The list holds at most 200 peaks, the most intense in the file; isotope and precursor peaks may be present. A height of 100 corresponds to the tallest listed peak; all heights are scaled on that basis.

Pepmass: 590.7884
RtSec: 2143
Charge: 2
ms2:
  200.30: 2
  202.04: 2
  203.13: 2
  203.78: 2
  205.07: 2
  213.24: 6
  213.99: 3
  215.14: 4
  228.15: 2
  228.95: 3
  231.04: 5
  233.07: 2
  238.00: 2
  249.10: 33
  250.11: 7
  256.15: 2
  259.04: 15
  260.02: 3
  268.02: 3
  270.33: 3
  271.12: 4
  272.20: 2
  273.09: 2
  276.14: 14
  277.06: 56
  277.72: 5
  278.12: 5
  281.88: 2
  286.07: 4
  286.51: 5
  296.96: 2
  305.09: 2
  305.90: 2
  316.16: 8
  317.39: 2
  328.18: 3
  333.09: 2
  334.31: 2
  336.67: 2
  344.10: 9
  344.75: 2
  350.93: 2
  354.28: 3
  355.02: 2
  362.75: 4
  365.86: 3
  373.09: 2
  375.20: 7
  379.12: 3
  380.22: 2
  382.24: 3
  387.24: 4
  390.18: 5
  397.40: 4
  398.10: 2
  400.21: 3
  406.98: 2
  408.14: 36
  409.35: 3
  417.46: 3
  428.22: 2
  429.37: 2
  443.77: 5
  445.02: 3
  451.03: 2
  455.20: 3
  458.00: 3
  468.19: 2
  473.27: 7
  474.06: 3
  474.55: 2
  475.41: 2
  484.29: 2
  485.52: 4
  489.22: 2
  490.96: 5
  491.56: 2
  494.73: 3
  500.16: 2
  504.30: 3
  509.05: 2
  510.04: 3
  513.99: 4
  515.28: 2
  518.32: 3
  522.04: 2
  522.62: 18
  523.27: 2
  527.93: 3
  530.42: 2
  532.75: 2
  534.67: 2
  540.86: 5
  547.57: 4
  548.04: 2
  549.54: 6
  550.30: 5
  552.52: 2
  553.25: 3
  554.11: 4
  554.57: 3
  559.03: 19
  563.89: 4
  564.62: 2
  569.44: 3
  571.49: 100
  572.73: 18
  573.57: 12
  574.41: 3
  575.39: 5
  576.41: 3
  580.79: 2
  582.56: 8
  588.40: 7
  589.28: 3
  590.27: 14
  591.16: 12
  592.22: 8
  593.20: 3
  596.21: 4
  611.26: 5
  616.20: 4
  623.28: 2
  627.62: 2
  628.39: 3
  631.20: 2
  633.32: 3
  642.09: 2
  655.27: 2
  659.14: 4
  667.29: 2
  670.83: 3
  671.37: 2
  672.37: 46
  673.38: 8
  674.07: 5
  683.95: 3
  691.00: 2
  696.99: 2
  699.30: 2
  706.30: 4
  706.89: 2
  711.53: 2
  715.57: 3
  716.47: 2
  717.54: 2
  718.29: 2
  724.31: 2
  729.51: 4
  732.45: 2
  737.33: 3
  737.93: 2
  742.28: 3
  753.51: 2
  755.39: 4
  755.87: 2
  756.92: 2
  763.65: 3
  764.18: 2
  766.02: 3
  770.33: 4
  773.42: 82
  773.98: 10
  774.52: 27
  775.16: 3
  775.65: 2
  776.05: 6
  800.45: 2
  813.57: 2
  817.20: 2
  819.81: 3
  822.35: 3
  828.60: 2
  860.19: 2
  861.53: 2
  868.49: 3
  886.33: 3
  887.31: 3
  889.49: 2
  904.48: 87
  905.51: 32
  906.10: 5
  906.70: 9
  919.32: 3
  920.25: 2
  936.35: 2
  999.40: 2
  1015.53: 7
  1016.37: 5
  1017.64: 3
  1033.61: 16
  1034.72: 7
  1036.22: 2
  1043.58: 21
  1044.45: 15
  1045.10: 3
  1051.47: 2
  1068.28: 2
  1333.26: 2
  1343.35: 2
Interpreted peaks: y2 = 276.14 | y3 = 375.20 | y5 = 571.49 | y6 = 672.37 | y7 = 773.42 | y8 = 904.48 | y9 = 1033.61 | b2 = 277.06 | b3 = 408.14 | y7-H2O = 755.39 | y9-H2O = 1015.53 | b2-H2O = 259.04 | b3-H2O = 390.18 | a2 = 249.10 | precursor-NH3++ = 582.56 | y6 iso1 = 673.38 | y8 iso1 = 905.51 | y9-H2O iso1 = 1016.37 | y9 iso1 = 1034.72
Assignment: M(+15.99)EMTTPVVTR 99%
Molecular formula: C48H85N13O17S2
Theoretical neutral mass: 1179.5628 Da
Mass error: -0.5 ppm
Bond coverage: 7 of 9
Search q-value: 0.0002
Observed mass: 1179.562 Da
Residues whose order the peaks leave open: P6-V7, T9-R10

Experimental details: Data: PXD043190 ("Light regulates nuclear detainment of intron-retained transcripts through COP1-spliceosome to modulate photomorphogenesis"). The sample was prepared from Arabidopsis thaliana. Recorded for this sample: genotype: DCS6 overexpression (YFP tag); treatment: immunoprecipitation bait DCS6 (YFP tag). Digestion: trypsin. The mass spectrometer used was Orbitrap Fusion, with HCD as the fragmentation method. The fragment scans are low resolution (about ±0.5 m/z).